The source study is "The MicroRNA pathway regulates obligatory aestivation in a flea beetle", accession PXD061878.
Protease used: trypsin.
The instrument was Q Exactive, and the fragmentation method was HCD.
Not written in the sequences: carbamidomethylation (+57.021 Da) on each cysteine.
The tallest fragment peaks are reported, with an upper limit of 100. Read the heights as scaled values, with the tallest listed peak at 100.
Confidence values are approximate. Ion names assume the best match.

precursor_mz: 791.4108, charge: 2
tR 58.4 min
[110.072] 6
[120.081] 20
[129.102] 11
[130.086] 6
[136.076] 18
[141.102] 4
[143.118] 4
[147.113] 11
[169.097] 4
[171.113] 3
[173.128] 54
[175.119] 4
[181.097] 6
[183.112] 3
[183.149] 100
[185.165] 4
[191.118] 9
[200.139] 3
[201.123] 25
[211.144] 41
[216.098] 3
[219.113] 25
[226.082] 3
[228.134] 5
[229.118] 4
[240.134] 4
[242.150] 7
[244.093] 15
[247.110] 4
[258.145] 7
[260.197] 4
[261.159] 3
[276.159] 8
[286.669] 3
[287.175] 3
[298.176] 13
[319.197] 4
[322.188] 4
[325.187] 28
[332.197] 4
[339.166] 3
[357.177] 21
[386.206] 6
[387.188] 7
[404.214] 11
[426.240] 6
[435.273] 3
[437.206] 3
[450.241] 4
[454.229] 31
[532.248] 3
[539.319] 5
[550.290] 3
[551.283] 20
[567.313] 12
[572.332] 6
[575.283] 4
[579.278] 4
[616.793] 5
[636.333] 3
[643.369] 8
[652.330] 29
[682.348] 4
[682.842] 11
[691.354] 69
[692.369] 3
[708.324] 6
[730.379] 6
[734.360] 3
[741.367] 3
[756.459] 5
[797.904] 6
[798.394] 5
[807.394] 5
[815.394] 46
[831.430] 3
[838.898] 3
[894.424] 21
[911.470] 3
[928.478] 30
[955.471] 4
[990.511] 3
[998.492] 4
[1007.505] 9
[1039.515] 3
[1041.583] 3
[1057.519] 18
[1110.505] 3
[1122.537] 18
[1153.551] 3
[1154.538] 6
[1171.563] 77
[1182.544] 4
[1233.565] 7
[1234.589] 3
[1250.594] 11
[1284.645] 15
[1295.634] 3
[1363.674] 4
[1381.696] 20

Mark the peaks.
y1 (147.113); y2 (276.159); y3 (404.214); y4 (551.283); y5 (652.330); y6 (815.394); y7 (928.478); y8 (1057.519); y9 (1171.563); y10 (1284.645); y11 (1381.696); y11^2+ (691.354); b2 (201.123); b3 (298.176); y1-18 (129.102); y1-17 (130.086); y2-18 (258.145); y3-18 (386.206); y3-17 (387.188); y8-18 (1039.515); y9-18 (1153.551); y9-17 (1154.538); y11-18^2+ (682.348); y11-17^2+ (682.842); b2-18 (183.112); b6-18 (636.333); a2 (173.128); int. LP-28 (183.149); int. IN-28 (200.139); int. LP (211.144); int. NE-28 (216.098); int. NE-18 (226.082); int. IN (228.134); int. NE (244.093); int. PIN (325.187); int. INE-18 (339.166); int. INE (357.177); int. PINE (454.229); int. PINEL (567.313); int. PINELY (730.379); immonium F (120.081); immonium Y (136.076)

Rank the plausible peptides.
- SLPINELYTFQEK | 0.99

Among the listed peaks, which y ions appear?
y1, y2, y3, y4, y5, y6, y7, y8, y9, y10 and y11.